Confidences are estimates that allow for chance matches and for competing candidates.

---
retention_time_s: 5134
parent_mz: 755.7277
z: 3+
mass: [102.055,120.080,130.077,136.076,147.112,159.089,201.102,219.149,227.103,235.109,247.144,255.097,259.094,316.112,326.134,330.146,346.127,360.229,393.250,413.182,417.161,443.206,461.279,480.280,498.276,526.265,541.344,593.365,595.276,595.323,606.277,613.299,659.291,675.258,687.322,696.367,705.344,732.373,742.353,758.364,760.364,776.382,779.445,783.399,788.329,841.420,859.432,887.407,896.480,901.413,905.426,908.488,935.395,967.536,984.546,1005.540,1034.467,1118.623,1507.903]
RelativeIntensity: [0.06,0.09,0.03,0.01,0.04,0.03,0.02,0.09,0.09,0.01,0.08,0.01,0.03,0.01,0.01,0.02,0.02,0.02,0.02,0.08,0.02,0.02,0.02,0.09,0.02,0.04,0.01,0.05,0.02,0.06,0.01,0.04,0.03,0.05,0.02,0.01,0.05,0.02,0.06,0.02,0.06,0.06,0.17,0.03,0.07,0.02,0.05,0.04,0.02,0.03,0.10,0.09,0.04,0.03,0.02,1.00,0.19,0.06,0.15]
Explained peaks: y1 +K at 147.112 | y3 +FV at 393.250 | y4 +S at 480.280 | y5 +L at 593.365 | y6 +W at 779.445 | y7 +E at 908.488 | y8 +P at 1005.540 | y9 +I at 1118.623 | b2 +VF at 247.144 | b3 +I at 360.229 | b4 +T at 461.279 | b6 +DE at 705.344 | b7 +A at 776.382 | b8 +E at 905.426 | b9 +E at 1034.467 | b7-H2O at 758.364 | b8-H2O at 887.407 | a2 at 219.149 | int. PE at 227.103 | int. SF at 235.109 | int. EE at 259.094 | int. DEA at 316.112 | int. TDE at 346.127 | int. PEW at 413.182 | int. TDEA at 417.161 | int. IPEW at 526.265 | int. PEWLS at 613.299 | int. PEWLSF at 760.364 | imm(E) at 102.055 | imm(F) at 120.080 | imm(W) at 159.089
Interpretation: VFITDEAEELIPEWLSFVK (near certain)
PTMs: none
Mass error: -0.2 ppm
Residues the ladder does not order: V1-F2, D5-E6, F17-V18

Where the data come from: The digestion used trypsin.